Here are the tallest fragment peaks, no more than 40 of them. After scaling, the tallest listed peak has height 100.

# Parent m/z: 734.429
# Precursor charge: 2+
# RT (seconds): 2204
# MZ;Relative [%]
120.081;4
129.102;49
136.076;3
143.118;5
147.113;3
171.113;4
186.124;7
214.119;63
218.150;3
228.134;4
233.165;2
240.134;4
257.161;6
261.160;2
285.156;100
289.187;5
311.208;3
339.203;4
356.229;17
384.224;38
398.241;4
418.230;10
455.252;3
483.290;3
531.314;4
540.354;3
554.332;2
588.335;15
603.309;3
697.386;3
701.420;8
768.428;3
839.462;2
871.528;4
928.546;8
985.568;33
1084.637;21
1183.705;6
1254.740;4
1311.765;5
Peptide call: [Carbamidomethyl]-VGAVVGGGLLGLEAAK
ID confidence: fairly confident, 90%
Molecular formula: C65H114N18O20
Explained intensity: 91%
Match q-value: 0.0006
Order taken from the database: G8-L9
Ion assignments:
129.10 a1
143.12 int AV-CO
147.11 y1
171.11 int AV
186.12 a2
214.12 b2
218.15 y2
228.13 int GAV
257.16 a3
285.16 b3
289.19 y3
356.23 a4
384.22 b4
418.23 y4
483.29 b5
531.31 y5
588.34 y6
701.42 y7
871.53 y9
928.55 y10
985.57 y11
1084.64 y12
1183.71 y13
1254.74 y14
1311.77 y15

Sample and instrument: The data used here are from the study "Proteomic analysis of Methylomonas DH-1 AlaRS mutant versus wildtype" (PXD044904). The sample under study is from Methylomonas sp. Experimental condition: strain: DH-1; material: cells; medium: nitrate mineral salts medium with 20% methane. The proteins had been digested by trypsin. Precursors were fragmented using HCD; instrument: Q Exactive Plus.